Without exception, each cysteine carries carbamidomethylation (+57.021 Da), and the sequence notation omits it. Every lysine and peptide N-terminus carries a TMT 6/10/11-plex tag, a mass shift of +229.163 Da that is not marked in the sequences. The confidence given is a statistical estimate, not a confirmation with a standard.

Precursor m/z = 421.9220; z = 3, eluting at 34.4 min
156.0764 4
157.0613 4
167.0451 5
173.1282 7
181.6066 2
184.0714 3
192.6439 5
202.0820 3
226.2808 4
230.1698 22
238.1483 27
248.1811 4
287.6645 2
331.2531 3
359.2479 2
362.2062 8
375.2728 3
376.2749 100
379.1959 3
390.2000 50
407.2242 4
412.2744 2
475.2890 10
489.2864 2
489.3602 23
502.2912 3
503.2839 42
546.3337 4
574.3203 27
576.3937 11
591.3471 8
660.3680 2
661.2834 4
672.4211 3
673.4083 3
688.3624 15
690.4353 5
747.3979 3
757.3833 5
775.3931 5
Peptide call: CIANSLK
Conf.: firm, 99%
Modifications: only the fixed ones
Monoisotopic mass: 1262.7422 Da
Error: +1.5 ppm
Backbone bonds with an ion: 6 of 6
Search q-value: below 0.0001
Source protein: Nuclear pore complex protein Nup205 (NUP205, Q92621)
Taxon: Homo sapiens
Neutral mass: 1262.744 Da
Marked peaks: [(376.2749, "y1"), (390.2000, "b1"), (503.2839, "b2"), (574.3203, "b3"), (489.3602, "y2"), (230.1698, "intact tag"), (688.3624, "b4"), (576.3937, "y3"), (475.2890, "a2"), (362.2062, "a1"), (690.4353, "y4"), (757.3833, "b5-H2O"), (775.3931, "b5"), (747.3979, "a5"), (673.4083, "y4-NH3"), (184.0714, "int. NS-H2O"), (672.4211, "y4-H2O"), (202.0820, "int. NS"), (359.2479, "y1-NH3"), (660.3680, "a4")]

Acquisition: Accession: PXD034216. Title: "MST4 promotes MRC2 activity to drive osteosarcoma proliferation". This one is from Homo sapiens. Recorded for this sample: strain: SaOS-2; material: osteosarcoma cells; tmt mix: MST4 overexpression and empty vector control, three replicates each. Proteins were cut into peptides with trypsin. Setup: Orbitrap Fusion, HCD.